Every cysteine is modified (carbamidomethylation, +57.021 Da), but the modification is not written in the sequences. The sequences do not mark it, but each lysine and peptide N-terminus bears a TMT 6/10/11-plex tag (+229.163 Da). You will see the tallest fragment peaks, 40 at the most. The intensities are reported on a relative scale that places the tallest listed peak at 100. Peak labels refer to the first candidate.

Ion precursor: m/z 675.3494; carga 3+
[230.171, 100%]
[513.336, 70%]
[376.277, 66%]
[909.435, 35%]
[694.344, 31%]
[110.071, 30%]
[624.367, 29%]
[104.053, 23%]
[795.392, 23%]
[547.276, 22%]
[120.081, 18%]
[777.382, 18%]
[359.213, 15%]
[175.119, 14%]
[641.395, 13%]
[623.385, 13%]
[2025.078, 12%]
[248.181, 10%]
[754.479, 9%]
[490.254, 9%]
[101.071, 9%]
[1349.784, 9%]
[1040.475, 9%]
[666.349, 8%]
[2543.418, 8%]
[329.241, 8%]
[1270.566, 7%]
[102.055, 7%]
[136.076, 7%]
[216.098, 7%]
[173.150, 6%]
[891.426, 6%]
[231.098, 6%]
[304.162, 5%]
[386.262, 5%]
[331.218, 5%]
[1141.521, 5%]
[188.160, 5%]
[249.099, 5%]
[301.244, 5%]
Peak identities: 376.277 [y1 +K], 513.336 [y2 +H], 641.395 [y3 +Q], 754.479 [y4 +I], 359.213 [b1 +E], 490.254 [b2 +M], 547.276 [b3 +G], 694.344 [b4 +F], 795.392 [b5 +T], 909.435 [b6 +N], 1040.475 [b7 +M], 1141.521 [b8 +T], 1270.566 [b9 +E], 623.385 [y3-18], 624.367 [y3-17], 777.382 [b5-18], 891.426 [b6-18], 331.218 [a1], 666.349 [a4], 216.098 [int(TN)], 231.098 [int(TE)], 101.071 [Imm-Q], 102.055 [Imm-E], 104.053 [Imm-M], 110.071 [Imm-H], 120.081 [Imm-F], 230.171 [whole tag]
Assignment: EMGFTNMTEIQHK - 99%
Modifications: only the fixed ones
Molecular formula: C82[13C]8H144N20[15N]2O26S2
Error: -0.4 ppm
Intensity explained: 86%
Bonds covered: 12 of 12
Organism: Homo sapiens
Neutral mass: 2023.026 Da
Residues the ladder does not order: none

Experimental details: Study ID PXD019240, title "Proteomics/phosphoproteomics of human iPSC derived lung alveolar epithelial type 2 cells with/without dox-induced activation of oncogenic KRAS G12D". The specimen is from Homo sapiens. Recorded for this sample: strain: iPSC line with NKX2-1 GFP and SFTPC tdTomato reporters; material: iPSC-derived alveolar epithelial type 2 cells; genotype: doxycycline-inducible KRAS G12D in AAVS1; extract: whole proteome; tmt mix: doxycycline vs vehicle. The sample was digested using trypsin. Analysis was carried out on Q Exactive HF-X. Where isotope peaks gave a fragment's charge, it was converted to its singly charged m/z.